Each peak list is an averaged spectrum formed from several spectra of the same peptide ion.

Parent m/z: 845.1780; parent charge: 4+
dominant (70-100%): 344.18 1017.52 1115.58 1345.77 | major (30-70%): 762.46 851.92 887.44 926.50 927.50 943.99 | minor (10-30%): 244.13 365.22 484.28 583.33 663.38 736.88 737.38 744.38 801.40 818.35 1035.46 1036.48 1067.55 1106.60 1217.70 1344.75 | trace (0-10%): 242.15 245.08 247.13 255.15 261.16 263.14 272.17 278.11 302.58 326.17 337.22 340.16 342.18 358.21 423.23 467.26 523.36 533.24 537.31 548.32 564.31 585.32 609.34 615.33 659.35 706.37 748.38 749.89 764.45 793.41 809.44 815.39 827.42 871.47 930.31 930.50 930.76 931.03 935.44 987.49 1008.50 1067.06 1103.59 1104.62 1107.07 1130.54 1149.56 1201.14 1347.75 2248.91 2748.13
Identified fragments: {"int. DE": 245.08, "y2-NH3": 255.15, "int. FI": 261.16, "y2": 272.17, "int. GYG": 278.11, "b3-H2O": 340.16, "y7 2+": 423.23, "y4": 548.32, "y10 2+": 615.33, "y5-H2O": 659.35, "y12 2+": 736.88, "y12 2+ isotope": 737.38, "y6": 748.38, "y13 2+": 801.40, "b8": 815.39, "y7-H2O": 827.42, "y14 2+": 851.92, "y15 2+": 887.44, "y8-H2O": 926.50, "y8-NH3": 927.50, "y16-NH3 2+": 935.44, "y16 2+": 943.99, "y17-H2O 2+": 1008.50, "y17 2+": 1017.52, "b10": 1035.46, "b10 isotope": 1036.48, "y18 2+": 1067.06, "y18 2+ isotope": 1067.55, "y19-H2O 2+": 1106.60, "y19-NH3 2+": 1107.07, "y19 2+": 1115.58, "b11-H2O": 1130.54}
Possible sequences:
1. LDEIDATGYGIPVFIATENEERVPAEYLPR - confident
Modifications: none
Chemical formula: C152H233N37O50
Explained intensity: 49%
Residues the ladder does not order: L1-G8, Y9-G10, N19-E20, E21-V23, A25-E26, Y27-L28, P29-R30

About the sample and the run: Biological source: Escherichia coli. Fragment ions were generated by HCD.